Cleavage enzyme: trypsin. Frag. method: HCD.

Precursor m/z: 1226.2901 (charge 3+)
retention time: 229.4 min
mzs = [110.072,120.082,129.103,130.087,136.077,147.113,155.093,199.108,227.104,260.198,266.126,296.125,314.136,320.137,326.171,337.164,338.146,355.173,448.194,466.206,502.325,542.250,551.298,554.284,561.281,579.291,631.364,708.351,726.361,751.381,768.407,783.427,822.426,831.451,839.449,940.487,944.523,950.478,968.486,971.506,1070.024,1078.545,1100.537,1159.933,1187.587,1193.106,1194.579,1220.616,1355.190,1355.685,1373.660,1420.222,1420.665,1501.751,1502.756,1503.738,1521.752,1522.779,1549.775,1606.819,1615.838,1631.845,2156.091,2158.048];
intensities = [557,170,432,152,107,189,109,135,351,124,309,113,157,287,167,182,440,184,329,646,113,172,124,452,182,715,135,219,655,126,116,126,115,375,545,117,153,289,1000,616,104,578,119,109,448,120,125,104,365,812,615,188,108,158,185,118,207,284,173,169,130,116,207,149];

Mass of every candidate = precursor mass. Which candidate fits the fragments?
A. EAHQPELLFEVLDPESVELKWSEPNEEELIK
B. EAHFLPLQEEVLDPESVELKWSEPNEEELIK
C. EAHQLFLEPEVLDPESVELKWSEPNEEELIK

The answer is EAHQLFLEPEVLDPESVELKWSEPNEEELIK, option C.

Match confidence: 99%
Labelled peaks: 147.113 y1, 260.198 y2, 502.325 y4, 631.364 y5, 971.506 y8, 1100.537 y9, 1187.587 y10, 1373.660 y11, 1501.751 y12, 751.381 y12^2, 2156.091 y18, 1078.545 y18^2, 1355.190 y23^2, 1549.775 y26^2, 338.146 b3, 466.206 b4, 579.291 b5, 726.361 b6, 839.449 b7, 968.486 b8, 1194.579 b10, 1521.752 b13, 129.103 y1-H2O, 130.087 y1-NH3, 1070.024 y18-NH3^2, 320.137 b3-H2O, 448.194 b4-H2O, 561.281 b5-H2O, 708.351 b6-H2O, 355.173 b6-NH3^2, 822.426 b7-NH3, 950.478 b8-H2O, 1503.738 b13-H2O, 2158.048 b19-H2O, 551.298 a5, 940.487 a8, 1220.616 precursor-NH3^3, 199.108 EP-CO internal, 227.104 EP internal, 266.126 HQ internal, 296.125 PES-H2O internal, 314.136 PES internal, 326.171 PEV internal, 337.164 AHQ internal, 542.250 PESVE internal, 554.284 PEVLD internal, 110.072 imm H, 120.082 imm F, 1355.685 y23^2 iso1, 1502.756 y12 iso1